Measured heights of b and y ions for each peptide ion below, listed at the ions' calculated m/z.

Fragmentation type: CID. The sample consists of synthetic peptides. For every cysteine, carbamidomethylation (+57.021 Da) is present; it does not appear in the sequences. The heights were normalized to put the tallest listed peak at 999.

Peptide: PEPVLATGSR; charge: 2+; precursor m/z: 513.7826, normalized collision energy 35
m=227.103 h=270 "b2"
m=319.172 h=20 "y3"
m=400.735 h=430 "y8++"
m=420.220 h=40 "y4"
m=423.224 h=30 "b4"
m=491.257 h=80 "y5"
m=536.308 h=40 "b5"
m=604.341 h=80 "y6"
m=607.345 h=20 "b6"
m=703.410 h=20 "y7"
m=708.393 h=10 "b7"
m=800.462 h=999 "y8"

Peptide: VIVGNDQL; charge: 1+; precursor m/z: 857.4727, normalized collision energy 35
m=260.160 h=20 "y2"
m=369.250 h=20 "b4"
m=375.187 h=20 "y3"
m=483.293 h=80 "b5"
m=489.230 h=30 "y4"
m=546.252 h=220 "y5"
m=598.320 h=220 "b6"
m=645.320 h=999 "y6"
m=726.378 h=300 "b7"
m=758.404 h=10 "y7"

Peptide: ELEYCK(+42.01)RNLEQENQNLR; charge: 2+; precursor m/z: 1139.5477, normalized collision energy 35
m=372.177 h=20 "b3"
m=402.246 h=40 "y3"
m=530.305 h=50 "y4"
m=624.806 h=20 "b9++"
m=644.347 h=450 "y5"
m=695.271 h=20 "b5"
m=707.363 h=50 "y11++"
m=773.390 h=160 "y6"
m=792.416 h=80 "y12++"
m=865.376 h=20 "b6"
m=872.431 h=40 "y13++"
m=874.899 h=20 "b13++"
m=901.449 h=679 "y7"
m=938.928 h=20 "b14++"
m=953.963 h=999 "y14++"
m=995.950 h=30 "b15++"
m=1018.484 h=50 "y15++"
m=1021.477 h=140 "b7"
m=1030.491 h=160 "y8"
m=1075.026 h=689 "y16++"
m=1143.575 h=30 "y9"
m=1248.604 h=100 "b9"
m=1257.618 h=310 "y10"
m=1377.647 h=509 "b10"
m=1505.705 h=70 "b11"
m=1583.825 h=30 "y12"
m=1634.748 h=300 "b12"
m=1748.791 h=80 "b13"
m=1876.849 h=40 "b14"
m=1990.892 h=50 "b15"